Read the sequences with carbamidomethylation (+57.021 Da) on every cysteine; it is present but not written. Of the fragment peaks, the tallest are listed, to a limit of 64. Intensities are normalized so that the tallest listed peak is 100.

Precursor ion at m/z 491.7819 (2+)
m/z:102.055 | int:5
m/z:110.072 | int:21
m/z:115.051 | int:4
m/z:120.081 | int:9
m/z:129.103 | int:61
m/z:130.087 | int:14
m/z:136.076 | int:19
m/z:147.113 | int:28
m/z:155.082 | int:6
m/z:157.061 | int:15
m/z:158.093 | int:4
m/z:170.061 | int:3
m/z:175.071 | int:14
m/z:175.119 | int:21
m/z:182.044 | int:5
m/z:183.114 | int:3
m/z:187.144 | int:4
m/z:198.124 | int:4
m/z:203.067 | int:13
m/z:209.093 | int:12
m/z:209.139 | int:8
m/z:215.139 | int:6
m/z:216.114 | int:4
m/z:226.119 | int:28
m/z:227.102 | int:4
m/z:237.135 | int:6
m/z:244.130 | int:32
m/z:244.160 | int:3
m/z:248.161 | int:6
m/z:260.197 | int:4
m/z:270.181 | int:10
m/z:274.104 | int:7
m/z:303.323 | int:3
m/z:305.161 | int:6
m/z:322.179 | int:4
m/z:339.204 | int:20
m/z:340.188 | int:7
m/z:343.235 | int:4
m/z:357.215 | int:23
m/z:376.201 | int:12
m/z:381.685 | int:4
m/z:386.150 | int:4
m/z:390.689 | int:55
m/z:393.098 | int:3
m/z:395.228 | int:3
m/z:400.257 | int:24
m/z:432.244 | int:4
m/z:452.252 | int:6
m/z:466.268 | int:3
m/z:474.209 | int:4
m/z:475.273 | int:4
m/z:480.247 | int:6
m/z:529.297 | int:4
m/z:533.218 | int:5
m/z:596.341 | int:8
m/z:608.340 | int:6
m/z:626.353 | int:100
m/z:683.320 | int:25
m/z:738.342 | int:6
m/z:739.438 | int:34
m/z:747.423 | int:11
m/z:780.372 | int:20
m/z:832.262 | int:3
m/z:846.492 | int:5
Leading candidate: DKLPEGPVK (prob. 99%)
PTMs: none
Elemental formula: C44H75N11O14
Theoretical neutral mass: 981.5495 Da
Precursor error: -0.3 ppm
Cleavages seen: 6 of 8
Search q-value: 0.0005
Peak identities: 102.06 immonium E; 129.10 y1-18; 130.09 y1-17; 147.11 y1; 155.08 internal GP; 226.12 b2-18; 227.10 b2-17; 244.13 b2; 339.20 b3-18; 340.19 b3-17; 343.24 y3; 357.22 b3; 400.26 y4; 480.25 internal PEGPV; 529.30 y5; 608.34 y6-18; 626.35 y6; 739.44 y7

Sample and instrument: Peptides were generated by digestion with trypsin. Spectra were acquired by HCD fragmentation.